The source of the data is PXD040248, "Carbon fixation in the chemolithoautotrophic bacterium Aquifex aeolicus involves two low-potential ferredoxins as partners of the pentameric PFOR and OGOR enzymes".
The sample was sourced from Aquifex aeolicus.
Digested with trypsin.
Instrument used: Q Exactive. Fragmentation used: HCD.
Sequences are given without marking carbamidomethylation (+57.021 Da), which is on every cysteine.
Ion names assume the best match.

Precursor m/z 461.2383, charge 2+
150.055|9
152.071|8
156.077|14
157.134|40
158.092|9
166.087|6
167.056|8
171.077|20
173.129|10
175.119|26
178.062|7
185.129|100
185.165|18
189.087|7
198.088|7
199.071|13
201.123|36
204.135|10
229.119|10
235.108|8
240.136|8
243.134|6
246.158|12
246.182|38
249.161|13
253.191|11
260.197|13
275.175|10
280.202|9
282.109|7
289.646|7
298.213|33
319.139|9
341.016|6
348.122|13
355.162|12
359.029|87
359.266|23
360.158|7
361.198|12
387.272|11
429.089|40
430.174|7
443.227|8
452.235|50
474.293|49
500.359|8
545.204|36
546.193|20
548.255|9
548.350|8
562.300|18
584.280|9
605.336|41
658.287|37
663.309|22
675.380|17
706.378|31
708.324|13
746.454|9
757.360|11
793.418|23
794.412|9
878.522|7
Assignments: 452.24 [parent-H2O^2], 474.29 [y4], 605.34 [y5], 246.18 [y2], 658.29 [b6-H2O], 545.20 [b5-H2O], 706.38 [y6], 793.42 [y7], 359.27 [y3], 546.19 [b5-NH3], 348.12 [int TMD], 199.07 [b2-NH3], 757.36 [b7-H2O], 198.09 [b2-H2O], 360.16 [int MDL], 430.17 [b4-H2O]
Candidate: QSTMDLVK, 0.99
Modifications: none | Elemental formula: C38H68N10O14S | Theoretical neutral mass: 920.4637 Da | Protein: Uncharacterized protein (aq_644, O66885) | Protein's organism: Aquifex aeolicus | Order taken from the database: V7-K8